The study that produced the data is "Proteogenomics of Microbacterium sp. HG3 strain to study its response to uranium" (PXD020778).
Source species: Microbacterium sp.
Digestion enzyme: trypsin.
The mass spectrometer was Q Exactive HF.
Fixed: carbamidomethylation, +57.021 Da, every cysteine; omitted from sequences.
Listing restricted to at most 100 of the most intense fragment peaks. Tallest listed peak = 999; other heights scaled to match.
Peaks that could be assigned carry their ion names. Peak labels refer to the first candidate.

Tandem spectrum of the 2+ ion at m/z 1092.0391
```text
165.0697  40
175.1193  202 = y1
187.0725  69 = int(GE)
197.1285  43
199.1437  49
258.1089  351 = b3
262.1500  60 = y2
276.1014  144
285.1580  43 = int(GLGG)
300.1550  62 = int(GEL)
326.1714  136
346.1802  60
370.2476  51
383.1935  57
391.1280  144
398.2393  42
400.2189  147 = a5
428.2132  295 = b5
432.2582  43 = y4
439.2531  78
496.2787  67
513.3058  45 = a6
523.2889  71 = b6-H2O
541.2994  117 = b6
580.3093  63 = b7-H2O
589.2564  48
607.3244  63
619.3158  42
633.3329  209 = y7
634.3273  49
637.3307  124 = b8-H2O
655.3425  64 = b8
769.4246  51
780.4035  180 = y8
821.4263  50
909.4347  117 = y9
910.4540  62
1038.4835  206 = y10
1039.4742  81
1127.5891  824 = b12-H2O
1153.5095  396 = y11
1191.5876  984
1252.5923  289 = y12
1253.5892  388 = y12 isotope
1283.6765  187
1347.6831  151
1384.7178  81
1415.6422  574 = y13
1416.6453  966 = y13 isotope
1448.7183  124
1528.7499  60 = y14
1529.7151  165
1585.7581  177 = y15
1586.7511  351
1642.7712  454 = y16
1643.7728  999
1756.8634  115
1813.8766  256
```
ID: AGELGLGGIYVDEEFGGSGLSR
Assignment confidence: secure, 99%
Calculated mass: 2182.0542 Da
Matched intensity: 58%
Backbone bonds with an ion: 15 of 21
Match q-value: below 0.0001
Observed mass: 2182.064 Da
Looks chimeric with: VVM[Oxidation]QDFTGVPCIVDLATM[Oxidation]R (2+, m/z 1092.53): b2 199.1437, b3 346.1802, y5 607.3244, y10 1191.5876, y12 1347.6831, y13 1448.7183